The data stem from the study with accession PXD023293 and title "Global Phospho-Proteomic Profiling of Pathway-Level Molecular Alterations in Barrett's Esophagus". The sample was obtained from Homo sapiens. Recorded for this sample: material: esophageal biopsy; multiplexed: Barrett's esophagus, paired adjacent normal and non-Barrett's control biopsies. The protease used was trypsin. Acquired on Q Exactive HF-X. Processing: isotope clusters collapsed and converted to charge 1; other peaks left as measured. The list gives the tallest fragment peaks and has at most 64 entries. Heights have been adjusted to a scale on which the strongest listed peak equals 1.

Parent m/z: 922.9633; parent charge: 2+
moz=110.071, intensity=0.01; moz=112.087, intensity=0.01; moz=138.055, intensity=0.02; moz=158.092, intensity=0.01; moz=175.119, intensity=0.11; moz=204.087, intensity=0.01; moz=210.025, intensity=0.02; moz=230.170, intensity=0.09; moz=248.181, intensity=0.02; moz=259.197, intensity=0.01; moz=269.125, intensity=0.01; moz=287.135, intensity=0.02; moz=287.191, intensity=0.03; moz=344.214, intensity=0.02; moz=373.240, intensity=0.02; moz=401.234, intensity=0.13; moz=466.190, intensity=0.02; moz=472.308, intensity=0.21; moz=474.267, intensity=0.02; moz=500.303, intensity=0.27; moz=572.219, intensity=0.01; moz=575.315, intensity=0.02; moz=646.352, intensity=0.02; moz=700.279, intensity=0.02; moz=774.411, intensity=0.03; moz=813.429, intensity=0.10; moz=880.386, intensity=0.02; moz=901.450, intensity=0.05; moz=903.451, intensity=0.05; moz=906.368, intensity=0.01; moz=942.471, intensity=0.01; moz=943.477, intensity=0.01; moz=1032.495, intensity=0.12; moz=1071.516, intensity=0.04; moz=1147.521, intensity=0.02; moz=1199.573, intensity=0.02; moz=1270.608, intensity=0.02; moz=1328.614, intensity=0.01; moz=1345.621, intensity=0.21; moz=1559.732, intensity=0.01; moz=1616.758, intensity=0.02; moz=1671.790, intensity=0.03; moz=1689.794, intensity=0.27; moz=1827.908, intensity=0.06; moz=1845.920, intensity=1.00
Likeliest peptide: (+229.16)-GGGVPTDEEQATGLER
Certainty: secure, 99%
Other possibilities: nothing close
Elemental formula: C73[13C]4H126N21[15N]O30 | Precursor mass error: +0.3 ppm | Share of listed intensity explained: 51% | Cleavages seen: 12 of 15 | Source protein: Cytochrome c oxidase subunit 5B, mitochondrial (COX5B, P10606) | Protein positions: 34-49 | Taxon: Homo sapiens | Measured neutral mass: 1843.912 Da | Termini: one end was not made by the enzyme | Residues the ladder does not order: P5-T6, G13-E15
Annotated peaks:
moz=110.071, intensity=0.01, ann=unassigned; moz=112.087, intensity=0.01, ann=imm. R-NH3; moz=138.055, intensity=0.02, ann=unassigned; moz=158.092, intensity=0.01, ann=y1-NH3; moz=175.119, intensity=0.11, ann=y1; moz=204.087, intensity=0.01, ann=unassigned; moz=210.025, intensity=0.02, ann=unassigned; moz=230.170, intensity=0.09, ann=tag ion; moz=248.181, intensity=0.02, ann=unassigned; moz=259.197, intensity=0.01, ann=a1; moz=269.125, intensity=0.01, ann=unassigned; moz=287.135, intensity=0.02, ann=y2-NH3; moz=287.191, intensity=0.03, ann=b1; moz=344.214, intensity=0.02, ann=b2; moz=373.240, intensity=0.02, ann=a3; moz=401.234, intensity=0.13, ann=b3; moz=466.190, intensity=0.02, ann=unassigned; moz=472.308, intensity=0.21, ann=a4; moz=474.267, intensity=0.02, ann=y4; moz=500.303, intensity=0.27, ann=b4; moz=572.219, intensity=0.01, ann=internal PTDEE; moz=575.315, intensity=0.02, ann=y5; moz=646.352, intensity=0.02, ann=y6; moz=700.279, intensity=0.02, ann=internal PTDEEQ; moz=774.411, intensity=0.03, ann=y7; moz=813.429, intensity=0.10, ann=b7; moz=880.386, intensity=0.02, ann=unassigned; moz=901.450, intensity=0.05, ann=unassigned; moz=903.451, intensity=0.05, ann=y8; moz=906.368, intensity=0.01, ann=unassigned; moz=942.471, intensity=0.01, ann=b8; moz=943.477, intensity=0.01, ann=unassigned; moz=1032.495, intensity=0.12, ann=y9; moz=1071.516, intensity=0.04, ann=b9; moz=1147.521, intensity=0.02, ann=y10; moz=1199.573, intensity=0.02, ann=b10; moz=1270.608, intensity=0.02, ann=b11; moz=1328.614, intensity=0.01, ann=unassigned; moz=1345.621, intensity=0.21, ann=y12; moz=1559.732, intensity=0.01, ann=unassigned; moz=1616.758, intensity=0.02, ann=unassigned; moz=1671.790, intensity=0.03, ann=unassigned; moz=1689.794, intensity=0.27, ann=unassigned; moz=1827.908, intensity=0.06, ann=unassigned; moz=1845.920, intensity=1.00, ann=unassigned